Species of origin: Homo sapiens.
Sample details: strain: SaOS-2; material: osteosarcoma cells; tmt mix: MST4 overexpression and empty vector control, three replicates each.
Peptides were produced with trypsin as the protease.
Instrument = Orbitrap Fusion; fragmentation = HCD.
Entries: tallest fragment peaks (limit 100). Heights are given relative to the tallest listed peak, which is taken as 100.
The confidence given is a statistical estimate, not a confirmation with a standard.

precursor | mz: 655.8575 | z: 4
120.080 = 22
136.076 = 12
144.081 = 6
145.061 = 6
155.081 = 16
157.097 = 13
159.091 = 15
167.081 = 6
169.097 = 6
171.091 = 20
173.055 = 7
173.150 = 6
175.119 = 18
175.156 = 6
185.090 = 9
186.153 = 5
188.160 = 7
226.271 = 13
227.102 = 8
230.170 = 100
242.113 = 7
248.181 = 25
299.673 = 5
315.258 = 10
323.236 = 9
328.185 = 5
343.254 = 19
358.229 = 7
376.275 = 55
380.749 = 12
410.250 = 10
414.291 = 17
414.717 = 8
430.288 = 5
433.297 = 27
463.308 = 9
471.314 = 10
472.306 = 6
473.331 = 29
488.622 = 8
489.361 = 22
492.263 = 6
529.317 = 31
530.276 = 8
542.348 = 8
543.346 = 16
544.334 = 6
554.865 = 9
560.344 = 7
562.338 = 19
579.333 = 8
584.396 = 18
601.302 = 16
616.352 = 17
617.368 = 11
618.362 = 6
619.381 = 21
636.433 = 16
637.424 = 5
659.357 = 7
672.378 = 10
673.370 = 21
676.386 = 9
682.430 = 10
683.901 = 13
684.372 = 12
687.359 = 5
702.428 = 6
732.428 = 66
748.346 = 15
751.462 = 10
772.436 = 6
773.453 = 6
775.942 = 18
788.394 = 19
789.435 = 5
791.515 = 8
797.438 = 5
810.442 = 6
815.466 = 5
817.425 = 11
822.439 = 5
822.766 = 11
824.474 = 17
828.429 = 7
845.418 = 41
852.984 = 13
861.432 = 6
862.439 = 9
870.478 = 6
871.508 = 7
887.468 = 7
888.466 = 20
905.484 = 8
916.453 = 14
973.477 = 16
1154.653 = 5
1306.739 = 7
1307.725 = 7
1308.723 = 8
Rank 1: [TMT6plex]-LADSGDGAGPSPEEK[TMT6plex]DFLK[TMT6plex] (99%)
Modified residues: a TMT 6/10/11-plex tag on the N-terminus, a TMT 6/10/11-plex tag on K15 and a TMT 6/10/11-plex tag on K19
Theoretical neutral mass: 2619.4000 Da
Share of listed intensity explained: 49%
Backbone bonds with an ion: 18 of 18
Protein: G-patch domain and KOW motifs-containing protein (GPKOW, Q92917)
Residues: 32-50
Organism: Homo sapiens
Precursor neutral mass: 2619.401 Da
Peak identities: 120.080 [imm F], 230.170 [intact tag], 242.113 [GPS internal], 315.258 [a1], 343.254 [b1], 376.275 [y1], 414.291 [b2], 488.622 [y8 3+], 489.361 [y2], 529.317 [b3], 554.865 [y5 2+], 616.352 [b4], 619.381 [y6 2+], 636.433 [y3], 673.370 [b5], 683.901 [y7 2+], 732.428 [y8 2+], 751.462 [y4], 775.942 [y9 2+], 788.394 [b6], 815.466 [y10-H2O 2+], 817.425 [a7], 824.474 [y10 2+], 828.429 [PEEK[TMT6plex]D internal], 845.418 [b7], 852.984 [y11 2+], 888.466 [a8], 916.453 [b8], 973.477 [b9]